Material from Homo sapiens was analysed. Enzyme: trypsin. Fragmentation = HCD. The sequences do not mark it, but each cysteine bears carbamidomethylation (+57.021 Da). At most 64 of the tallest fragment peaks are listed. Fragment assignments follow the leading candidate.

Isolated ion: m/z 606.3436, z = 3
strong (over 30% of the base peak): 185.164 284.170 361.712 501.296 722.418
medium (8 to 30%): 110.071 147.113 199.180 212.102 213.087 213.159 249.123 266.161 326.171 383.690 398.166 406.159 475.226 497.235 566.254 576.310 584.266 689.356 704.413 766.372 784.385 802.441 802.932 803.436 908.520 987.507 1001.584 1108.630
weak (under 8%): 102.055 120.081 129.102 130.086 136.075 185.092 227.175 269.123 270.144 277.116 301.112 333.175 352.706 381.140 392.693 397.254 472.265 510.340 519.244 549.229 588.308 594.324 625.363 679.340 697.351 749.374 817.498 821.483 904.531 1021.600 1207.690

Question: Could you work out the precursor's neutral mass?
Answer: Evaluating 3 × (m/z − 1.00728) gives 1816.009 Da.

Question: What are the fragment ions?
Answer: 722.418 -> y6 | 185.164 -> a2 | 361.712 -> y6^2 | 284.170 -> y2 | 398.166 -> internal-PNGE | 213.159 -> b2 | 803.436 -> y15^2 13C | 802.932 -> y15^2 | 908.520 -> y8 | 110.071 -> immonium H | 497.235 -> internal-PNGEV | 1108.630 -> y10 | 199.180 -> internal-LI-28 | 584.266 -> internal-PNGEVS | 266.161 -> y2-18 | 212.102 -> internal-PN | 213.087 -> internal-PD | 147.113 -> y1 | 326.171 -> internal-PDL | 704.413 -> y6-18 | 576.310 -> internal-PDLIH | 510.340 -> y4 | 129.102 -> y1-18 | 269.123 -> internal-PNG | 821.483 -> y7 | 227.175 -> internal-LI | 397.254 -> y3 | 301.112 -> internal-NGE | 625.363 -> y5 | 352.706 -> y6-18^2 | 1021.600 -> y9 | 185.092 -> internal-PD-28 | 102.055 -> immonium E | 1207.690 -> y11 | 130.086 -> y1-17

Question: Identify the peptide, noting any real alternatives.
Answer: VLPNGEVSLSVPDLIHK
Est. probability: 0.99
Competing matches: none

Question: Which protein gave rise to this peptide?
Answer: Uncharacterized protein C1orf226 (C1orf226, A1L170), residues 189 to 205.